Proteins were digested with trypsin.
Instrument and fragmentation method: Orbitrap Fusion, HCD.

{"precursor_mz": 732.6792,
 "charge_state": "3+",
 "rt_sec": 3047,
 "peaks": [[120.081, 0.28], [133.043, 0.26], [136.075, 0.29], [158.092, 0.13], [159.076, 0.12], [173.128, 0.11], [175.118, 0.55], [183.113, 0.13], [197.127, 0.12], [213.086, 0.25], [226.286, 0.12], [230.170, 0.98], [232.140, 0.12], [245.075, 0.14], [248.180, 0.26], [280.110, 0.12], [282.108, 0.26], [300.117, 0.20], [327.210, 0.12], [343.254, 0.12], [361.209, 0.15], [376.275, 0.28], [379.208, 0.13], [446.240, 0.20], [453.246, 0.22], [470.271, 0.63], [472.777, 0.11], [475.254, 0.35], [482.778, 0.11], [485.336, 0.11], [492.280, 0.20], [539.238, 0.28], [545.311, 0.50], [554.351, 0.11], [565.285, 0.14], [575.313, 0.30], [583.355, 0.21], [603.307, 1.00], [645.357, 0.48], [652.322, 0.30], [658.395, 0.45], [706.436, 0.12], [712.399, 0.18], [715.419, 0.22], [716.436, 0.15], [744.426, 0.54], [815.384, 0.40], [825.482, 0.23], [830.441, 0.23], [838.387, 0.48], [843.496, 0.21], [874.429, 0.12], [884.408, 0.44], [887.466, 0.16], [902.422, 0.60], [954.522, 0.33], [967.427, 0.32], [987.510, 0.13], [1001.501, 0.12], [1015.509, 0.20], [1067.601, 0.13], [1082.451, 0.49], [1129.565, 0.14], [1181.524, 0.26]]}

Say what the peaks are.
175.118 y1 | 232.140 y2 | 379.208 y3 | 539.238 y4 | 652.322 y5 | 838.387 y7 | 967.427 y8 | 1082.451 y9 | 1181.524 y10 | 361.209 b1 | 475.254 b2 | 603.307 b3 | 815.384 b5 | 902.422 b6 | 1015.509 b7 | 158.092 y1-NH3 | 884.408 b6-H2O | 575.313 a3 | 874.429 a6 | 987.510 a7 | 282.108 PDS-H2O internal | 300.117 PDS internal | 120.081 imm(F) | 133.043 imm(C(cam)) | 230.170 intact tag

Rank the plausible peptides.
[TMT6plex]-MNQPDSIVDEGELC[Carbamidomethyl]FGR - confident

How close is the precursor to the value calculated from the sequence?
The error is -1.5 ppm relative to the theoretical m/z of 732.6803.

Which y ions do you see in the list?
y1, y2, y3, y4, y5, y7, y8, y9 and y10.